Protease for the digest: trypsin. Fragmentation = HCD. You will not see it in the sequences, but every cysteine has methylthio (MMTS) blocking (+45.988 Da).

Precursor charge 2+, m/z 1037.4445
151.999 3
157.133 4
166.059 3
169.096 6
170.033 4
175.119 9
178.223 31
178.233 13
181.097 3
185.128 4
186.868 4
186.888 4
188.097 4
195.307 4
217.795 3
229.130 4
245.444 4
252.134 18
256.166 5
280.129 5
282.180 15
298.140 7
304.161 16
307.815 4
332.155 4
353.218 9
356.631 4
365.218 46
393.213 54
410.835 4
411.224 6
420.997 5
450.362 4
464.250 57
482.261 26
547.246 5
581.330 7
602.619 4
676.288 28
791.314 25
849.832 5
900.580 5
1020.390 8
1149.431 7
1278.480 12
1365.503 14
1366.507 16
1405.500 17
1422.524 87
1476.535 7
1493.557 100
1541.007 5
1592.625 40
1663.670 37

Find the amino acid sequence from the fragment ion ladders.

Precursor record: m/z 1037.4445 | charge 2+ | neutral mass 2072.874 Da.

For the y series, read from the C-terminus and start from water plus a proton (19.018):
y1 175.119: +156.101 = R
y2 304.161: +129.042 = E
y4 547.246: +243.085 = a gap consistent with D + Q, or E + N, or G + W
y5 676.288: +129.042 = E
y6 791.314: +115.026 = D
y8 1020.390: +229.076 = a gap consistent with D + N
y9 1149.431: +129.041 = E
y10 1278.480: +129.049 = E
y11 1365.503: +87.023 = S
y12 1422.524: +57.021 = G
y13 1493.557: +71.033 = A
y14 1592.625: +99.068 = V
y15 1663.670: +71.045 = A
From the final y ion to the whole peptide (MH+): 410.21 = an unresolved gap

b fragments, read from the N-terminus, starting with one proton (1.007):
b(n) 298.140: +297.133 = an unresolved gap
b(n) 411.224: +113.084 = L/I
b(n) 482.261: +71.037 = A
b(n) 581.330: +99.069 = V

The steps fix <297.133>LAVAGSEE<229.076>DE<243.085>ER, where a mass stands for residues that they leave open. L stands for leucine or isoleucine, which have the same mass.

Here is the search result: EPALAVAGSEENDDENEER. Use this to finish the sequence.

EPA accounts for the 297.133 gap (calc. 297.132).
ND accounts for the 229.076 gap (calc. 229.070).
NE accounts for the 243.085 gap (calc. 243.086).
Its calculated mass is 2072.877 Da, and the precursor gives 2072.874.

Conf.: firm
Fragment matches: 157.133 = int AL-CO, 169.096 = int PA, 175.119 = y1, 185.128 = int AL, 256.166 = int ALA, 280.129 = b3-H2O, 282.180 = int PAL, 298.140 = b3, 304.161 = y2, 353.218 = int PALA, 393.213 = b4-H2O, 411.224 = b4, 464.250 = b5-H2O, 482.261 = b5, 547.246 = y4, 581.330 = b6, 676.288 = y5, 791.314 = y6, 1020.390 = y8, 1149.431 = y9, 1278.480 = y10, 1365.503 = y11, 1366.507 = y11 13C, 1405.500 = y12-NH3, 1422.524 = y12, 1476.535 = y13-NH3, 1493.557 = y13, 1592.625 = y14, 1663.670 = y15